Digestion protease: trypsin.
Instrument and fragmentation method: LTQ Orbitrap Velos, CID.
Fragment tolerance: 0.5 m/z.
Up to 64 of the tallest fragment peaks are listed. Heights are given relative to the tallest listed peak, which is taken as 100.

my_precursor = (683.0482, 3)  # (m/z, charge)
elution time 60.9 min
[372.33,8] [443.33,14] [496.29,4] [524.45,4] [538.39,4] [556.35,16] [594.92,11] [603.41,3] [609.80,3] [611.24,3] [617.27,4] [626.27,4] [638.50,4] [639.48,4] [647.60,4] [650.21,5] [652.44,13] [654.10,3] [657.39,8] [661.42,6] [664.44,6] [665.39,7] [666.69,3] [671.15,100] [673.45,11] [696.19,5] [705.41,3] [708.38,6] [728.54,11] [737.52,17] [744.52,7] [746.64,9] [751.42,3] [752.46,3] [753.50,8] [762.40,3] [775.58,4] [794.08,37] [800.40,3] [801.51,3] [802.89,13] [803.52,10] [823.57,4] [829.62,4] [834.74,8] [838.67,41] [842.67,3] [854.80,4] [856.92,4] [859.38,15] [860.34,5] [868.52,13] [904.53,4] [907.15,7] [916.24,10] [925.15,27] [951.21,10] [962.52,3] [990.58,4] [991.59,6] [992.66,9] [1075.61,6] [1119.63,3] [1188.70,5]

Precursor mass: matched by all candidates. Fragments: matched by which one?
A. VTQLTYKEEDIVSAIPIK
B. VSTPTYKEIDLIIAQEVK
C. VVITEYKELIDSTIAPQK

C, i.e. VVITEYKELIDSTIAPQK. The matched b and y ions number 7 for A, 3 for B and 21 for C.

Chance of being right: 99%
Assigned peaks: 372.33 y3, 443.33 y4, 556.35 y5, 594.92 b10(2+), 652.44 b11(2+), 657.39 y6, 705.41 b6, 737.52 b13-18(2+), 746.64 b13(2+), 753.50 y13(2+), 794.08 b14-18(2+), 802.89 b14(2+), 838.67 b15(2+), 859.38 y8, 860.34 y8 M+1, 868.52 y15(2+), 916.24 y16-18(2+), 925.15 y16(2+), 951.21 b17(2+), 962.52 b8, 1075.61 b9, 1188.70 b10